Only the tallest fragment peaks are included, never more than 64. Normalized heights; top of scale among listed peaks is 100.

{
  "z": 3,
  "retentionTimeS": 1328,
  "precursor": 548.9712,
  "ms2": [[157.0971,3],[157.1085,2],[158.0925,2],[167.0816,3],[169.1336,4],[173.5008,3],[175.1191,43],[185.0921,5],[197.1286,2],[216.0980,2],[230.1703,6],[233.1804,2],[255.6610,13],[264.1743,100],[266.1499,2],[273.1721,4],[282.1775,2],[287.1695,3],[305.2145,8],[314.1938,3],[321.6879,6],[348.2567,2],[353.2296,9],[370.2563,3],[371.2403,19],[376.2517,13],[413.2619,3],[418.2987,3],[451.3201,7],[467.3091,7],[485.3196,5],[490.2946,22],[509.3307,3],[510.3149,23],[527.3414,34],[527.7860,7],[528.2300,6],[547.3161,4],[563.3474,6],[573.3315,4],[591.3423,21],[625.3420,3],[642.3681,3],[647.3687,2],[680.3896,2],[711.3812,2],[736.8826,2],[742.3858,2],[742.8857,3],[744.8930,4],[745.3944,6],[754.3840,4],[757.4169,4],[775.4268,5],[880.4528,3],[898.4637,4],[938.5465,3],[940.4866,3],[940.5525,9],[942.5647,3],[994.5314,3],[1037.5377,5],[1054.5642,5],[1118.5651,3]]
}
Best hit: [TMTpro]-ANTPSVEDPVRR, 99%
PTMs: a TMTpro tag on the N-terminus | Theoretical neutral mass: 1643.8916 Da | Precursor mass error: +0.1 ppm | Intensity explained: 77% | Bonds covered: 7 of 11 | Organism: Rattus norvegicus | Residues whose order the peaks leave open: P4-S5, V6-E7, P9-R11
Annotated peaks:
y1: 175.12
y4: 527.34
y4++: 264.17
y5: 642.37
y5++: 321.69
y9: 1054.56
y9++: 527.79
b1: 376.25
b2: 490.29
b3: 591.34
b5: 775.43
b8: 1118.57
y1-H2O: 157.11
y1-NH3: 158.09
y2-NH3: 314.19
y3-NH3: 413.26
y4-H2O: 509.33
y4-NH3: 510.31
y4-NH3++: 255.66
y5-NH3: 625.34
y6-NH3: 754.38
y8-NH3: 940.49
y9-NH3: 1037.54
b3-H2O: 573.33
b5-H2O: 757.42
a1: 348.26
a3: 563.35
int(PS-CO): 157.10
int(PS-H2O): 167.08
int(PV-CO): 169.13
int(PS): 185.09
int(PV): 197.13
int(NT): 216.10
int(PVR): 353.23
int(PSVED): 528.23
whole tag: 305.21

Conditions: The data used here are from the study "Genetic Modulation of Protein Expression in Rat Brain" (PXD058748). Organism: Rattus norvegicus. Sample details: material: whole brain. The protein sample was treated with trypsin for digestion. Acquired on Orbitrap Fusion with HCD.